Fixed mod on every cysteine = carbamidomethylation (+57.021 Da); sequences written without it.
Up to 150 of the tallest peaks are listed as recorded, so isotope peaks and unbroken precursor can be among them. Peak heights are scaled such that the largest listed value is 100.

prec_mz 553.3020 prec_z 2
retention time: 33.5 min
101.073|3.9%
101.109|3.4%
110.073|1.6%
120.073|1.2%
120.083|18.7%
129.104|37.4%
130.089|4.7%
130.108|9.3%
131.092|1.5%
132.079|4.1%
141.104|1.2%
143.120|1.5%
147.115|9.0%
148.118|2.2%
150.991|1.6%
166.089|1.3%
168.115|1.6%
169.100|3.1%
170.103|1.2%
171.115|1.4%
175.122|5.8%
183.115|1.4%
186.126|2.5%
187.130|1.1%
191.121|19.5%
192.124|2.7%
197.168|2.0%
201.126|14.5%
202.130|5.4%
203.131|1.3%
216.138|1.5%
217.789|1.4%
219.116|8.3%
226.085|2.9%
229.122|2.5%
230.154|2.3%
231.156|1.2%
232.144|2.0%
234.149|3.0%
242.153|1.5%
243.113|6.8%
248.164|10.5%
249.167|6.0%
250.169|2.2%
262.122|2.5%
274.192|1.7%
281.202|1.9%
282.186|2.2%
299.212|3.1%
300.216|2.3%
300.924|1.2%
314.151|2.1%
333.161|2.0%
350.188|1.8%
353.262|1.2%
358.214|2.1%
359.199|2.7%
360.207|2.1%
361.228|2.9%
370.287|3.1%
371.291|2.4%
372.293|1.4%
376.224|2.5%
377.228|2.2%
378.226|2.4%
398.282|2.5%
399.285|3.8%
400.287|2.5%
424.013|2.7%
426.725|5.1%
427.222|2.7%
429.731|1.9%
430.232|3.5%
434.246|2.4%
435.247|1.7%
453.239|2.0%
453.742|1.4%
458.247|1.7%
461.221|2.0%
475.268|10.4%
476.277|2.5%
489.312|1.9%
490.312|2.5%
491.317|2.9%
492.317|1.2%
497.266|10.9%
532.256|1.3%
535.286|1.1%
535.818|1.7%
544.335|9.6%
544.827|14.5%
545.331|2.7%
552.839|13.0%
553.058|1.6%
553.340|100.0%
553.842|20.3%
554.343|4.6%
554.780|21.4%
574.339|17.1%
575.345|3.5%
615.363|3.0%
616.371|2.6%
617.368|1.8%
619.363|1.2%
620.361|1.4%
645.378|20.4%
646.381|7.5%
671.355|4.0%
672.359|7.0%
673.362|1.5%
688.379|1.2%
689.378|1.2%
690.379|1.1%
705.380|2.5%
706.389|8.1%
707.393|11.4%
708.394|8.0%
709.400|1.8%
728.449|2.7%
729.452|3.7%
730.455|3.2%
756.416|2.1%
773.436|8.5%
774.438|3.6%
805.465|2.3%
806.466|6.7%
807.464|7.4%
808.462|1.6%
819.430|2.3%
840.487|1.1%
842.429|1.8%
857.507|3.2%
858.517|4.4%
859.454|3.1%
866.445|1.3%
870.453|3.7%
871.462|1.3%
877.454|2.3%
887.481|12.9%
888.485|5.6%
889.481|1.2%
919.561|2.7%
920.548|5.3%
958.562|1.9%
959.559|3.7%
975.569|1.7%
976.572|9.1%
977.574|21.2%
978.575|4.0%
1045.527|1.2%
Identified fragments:
y1 +R	175.122
y2 +V	274.192
y3 +S	361.228
y4 +N	475.268
y5 +V	574.339
y6 +A	645.378
y7 +Q	773.436
y8 +N	887.481
b2 +AF	219.116
b3 +N	333.161
b4 +Q	461.221
b5 +A	532.256
y4-NH3	458.247
y7-NH3	756.416
y8-NH3	870.453
a2	191.121
internal NQA	314.151
imm(Q)	101.073
imm(F)	120.083
a2 13C	192.124
y5 13C	575.345
y6 13C	646.381
y7 13C	774.438
y8-NH3 13C	871.462
y8 13C	888.485
y8 13C2	889.481
Best hit: AFNQAVNSVR
Estimated confidence: firm, 99%
Precursor mass error: +19.7 ppm; Bond coverage: 8 of 9; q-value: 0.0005

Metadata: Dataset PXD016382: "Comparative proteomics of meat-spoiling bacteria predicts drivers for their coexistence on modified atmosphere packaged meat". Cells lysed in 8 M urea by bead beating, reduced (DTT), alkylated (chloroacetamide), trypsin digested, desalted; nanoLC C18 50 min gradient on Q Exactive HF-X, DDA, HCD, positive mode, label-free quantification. Experimental condition: material: bacterial cells; medium: meat simulation medium; time: exponential growth phase. The digest was prepared with trypsin. Spectra were recorded on Q Exactive HF-X using HCD fragmentation.